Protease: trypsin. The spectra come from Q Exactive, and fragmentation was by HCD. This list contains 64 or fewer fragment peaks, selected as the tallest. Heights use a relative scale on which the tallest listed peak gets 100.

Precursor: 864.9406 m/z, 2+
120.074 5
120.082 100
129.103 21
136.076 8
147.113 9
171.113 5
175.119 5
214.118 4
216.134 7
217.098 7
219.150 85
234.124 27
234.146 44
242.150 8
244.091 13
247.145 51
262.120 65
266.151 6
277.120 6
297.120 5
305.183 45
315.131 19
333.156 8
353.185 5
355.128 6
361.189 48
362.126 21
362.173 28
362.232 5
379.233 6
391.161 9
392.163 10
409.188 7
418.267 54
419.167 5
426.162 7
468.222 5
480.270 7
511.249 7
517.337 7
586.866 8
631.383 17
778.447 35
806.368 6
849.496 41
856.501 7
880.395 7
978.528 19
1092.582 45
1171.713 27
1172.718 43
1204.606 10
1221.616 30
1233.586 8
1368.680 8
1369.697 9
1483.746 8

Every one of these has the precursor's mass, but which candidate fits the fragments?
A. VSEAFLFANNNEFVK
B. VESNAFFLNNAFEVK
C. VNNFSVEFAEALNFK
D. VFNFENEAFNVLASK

Option D. Count of matched b and y ions: 1 for A, 1 for B, 2 for C and 15 for D.

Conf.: 99%
Peak labels: F immonium at 120.082, y1-H2O at 129.103, y1 at 147.113, NV internal at 214.118, y2-H2O at 216.134, a2 at 219.150, FN-CO internal at 234.124, y2 at 234.146, EN internal at 244.091, b2 at 247.145, FN internal at 262.120, FE internal at 277.120, NEA-H2O internal at 297.120, y3 at 305.183, NEA internal at 315.131, AFN internal at 333.156, b3 at 361.189, NFE internal at 391.161, FNF internal at 409.188, y4 at 418.267, y5 at 517.337, y6 at 631.383, y7 at 778.447, y8 at 849.496, b7 at 880.395, y9 at 978.528, y10 at 1092.582, y11-NH3 at 1204.606, y11 at 1221.616, y12 at 1368.680